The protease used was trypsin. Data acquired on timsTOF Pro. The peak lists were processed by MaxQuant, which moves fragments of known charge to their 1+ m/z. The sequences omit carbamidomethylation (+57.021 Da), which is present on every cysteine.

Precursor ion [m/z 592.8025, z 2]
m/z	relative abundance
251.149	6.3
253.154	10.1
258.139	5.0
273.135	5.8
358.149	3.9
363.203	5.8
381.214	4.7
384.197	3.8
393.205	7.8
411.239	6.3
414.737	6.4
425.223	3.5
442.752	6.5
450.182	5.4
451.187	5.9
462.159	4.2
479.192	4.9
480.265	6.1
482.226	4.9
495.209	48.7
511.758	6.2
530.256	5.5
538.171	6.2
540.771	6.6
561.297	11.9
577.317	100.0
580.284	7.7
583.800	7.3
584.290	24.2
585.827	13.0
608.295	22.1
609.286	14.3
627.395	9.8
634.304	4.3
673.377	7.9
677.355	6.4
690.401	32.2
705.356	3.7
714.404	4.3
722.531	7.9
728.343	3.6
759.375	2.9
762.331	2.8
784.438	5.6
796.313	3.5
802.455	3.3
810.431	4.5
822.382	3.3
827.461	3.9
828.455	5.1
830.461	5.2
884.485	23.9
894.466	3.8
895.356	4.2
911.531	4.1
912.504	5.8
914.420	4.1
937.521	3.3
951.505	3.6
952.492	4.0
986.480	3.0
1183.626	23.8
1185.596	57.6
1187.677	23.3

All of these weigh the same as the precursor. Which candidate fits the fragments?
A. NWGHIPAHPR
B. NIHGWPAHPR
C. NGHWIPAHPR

A, i.e. NWGHIPAHPR. Matched b and y ions per candidate: 10 for A, 4 for B and 6 for C.

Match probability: 0.98
Annotation: 251.149 -> HI internal; 273.135 -> a2+; 358.149 -> b3+; 442.752 -> y8++; 480.265 -> y4+; 495.209 -> b4+; 577.317 -> y5+; 583.800 -> p-H2O++; 584.290 -> p-NH3++; 608.295 -> b5+; 673.377 -> y6-NH3+; 690.401 -> y6+; 705.356 -> b6+; 810.431 -> y7-NH3+; 827.461 -> y7+; 884.485 -> y8+